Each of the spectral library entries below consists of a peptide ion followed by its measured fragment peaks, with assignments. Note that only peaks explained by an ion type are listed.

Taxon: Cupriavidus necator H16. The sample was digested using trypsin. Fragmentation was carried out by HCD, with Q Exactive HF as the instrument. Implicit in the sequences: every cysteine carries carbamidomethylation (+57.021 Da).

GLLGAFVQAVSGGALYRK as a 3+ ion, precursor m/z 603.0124
m=129.102 h=7 (y1-H2O),
m=136.076 h=12 (imm(Y)),
m=143.118 h=100 (a2),
m=147.113 h=8 (y1),
m=171.113 h=58 (b2),
m=191.118 h=5 (int. AF-CO),
m=199.181 h=7 (int. LL-CO),
m=219.113 h=7 (int. AF),
m=219.149 h=10 (int. FV-CO),
m=227.176 h=5 (int. LL),
m=228.134 h=14 (int. VQ),
m=242.150 h=14 (int. LGA),
m=247.144 h=5 (int. FV),
m=276.134 h=32 (int. GAF),
m=284.197 h=10 (b3),
m=299.171 h=19 (int. VQA),
m=341.219 h=6 (b4),
m=375.202 h=22 (int. FVQ),
m=389.218 h=7 (int. LGAF),
m=426.239 h=8 (y8^2),
m=446.240 h=12 (int. AFVQ),
m=466.276 h=6 (y3),
m=511.294 h=7 (y10^2),
m=566.318 h=9 (y11-H2O^2),
m=566.812 h=15 (y11-NH3^2),
m=575.323 h=22 (y11^2),
m=579.362 h=6 (y4),
m=624.856 h=24 (y12^2),
m=698.391 h=23 (y13^2),
m=707.422 h=8 (y6),
m=733.910 h=17 (y14^2),
m=762.420 h=72 (y15^2),
m=764.441 h=30 (y7),
m=818.962 h=28 (y16^2),
m=851.474 h=81 (y8),
m=950.542 h=43 (y9),
m=1021.579 h=50 (y10),
m=1132.617 h=7 (y11-NH3),
m=1149.637 h=47 (y11),
m=1248.707 h=7 (y12)
Assignment confidence: very strong, 99%